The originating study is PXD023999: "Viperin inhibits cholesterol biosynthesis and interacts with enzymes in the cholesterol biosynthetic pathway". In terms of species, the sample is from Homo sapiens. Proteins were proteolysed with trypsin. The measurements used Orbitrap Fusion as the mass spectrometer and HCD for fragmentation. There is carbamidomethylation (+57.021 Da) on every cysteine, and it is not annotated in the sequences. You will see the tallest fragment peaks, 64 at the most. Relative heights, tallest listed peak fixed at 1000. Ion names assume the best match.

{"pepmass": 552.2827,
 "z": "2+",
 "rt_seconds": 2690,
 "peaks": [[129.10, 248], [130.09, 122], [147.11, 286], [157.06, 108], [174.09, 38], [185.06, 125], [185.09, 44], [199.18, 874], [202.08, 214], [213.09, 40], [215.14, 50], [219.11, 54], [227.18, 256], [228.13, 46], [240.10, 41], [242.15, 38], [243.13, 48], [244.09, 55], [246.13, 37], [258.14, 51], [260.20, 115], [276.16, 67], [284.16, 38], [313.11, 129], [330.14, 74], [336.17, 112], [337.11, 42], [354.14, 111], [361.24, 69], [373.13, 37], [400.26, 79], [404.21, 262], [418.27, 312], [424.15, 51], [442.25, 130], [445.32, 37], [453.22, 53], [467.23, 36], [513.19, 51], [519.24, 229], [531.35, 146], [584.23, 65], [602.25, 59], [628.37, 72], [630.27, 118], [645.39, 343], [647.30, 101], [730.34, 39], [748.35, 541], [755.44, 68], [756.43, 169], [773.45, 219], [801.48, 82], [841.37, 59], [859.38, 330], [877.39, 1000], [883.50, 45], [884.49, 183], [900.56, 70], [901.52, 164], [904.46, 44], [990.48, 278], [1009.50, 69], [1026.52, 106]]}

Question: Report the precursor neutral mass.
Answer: 1102.551 Da [(m/z − 1.00728) × 2].

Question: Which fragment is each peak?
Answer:
mz,ion
129.10,y1-H2O
130.09,y1-NH3
147.11,y1
199.18,a2
215.14,int LE-CO
227.18,b2
243.13,int LE
244.09,int QD
258.14,y2-H2O
276.16,y2
404.21,y4
519.24,y5
630.27,y6-NH3
647.30,y6
730.34,y7-H2O
748.35,y7
859.38,y8-H2O
877.39,y8
990.48,y9

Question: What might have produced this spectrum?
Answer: LLETQDGAEK
Confidence: 99%
Probable co-eluting peptide: SNQQNLGTIK (2+, m/z 551.80): b2 202.08, y2 260.20, b3 330.14, y3 361.24, y4 418.27, y5 531.35, y6 645.39, y7 773.45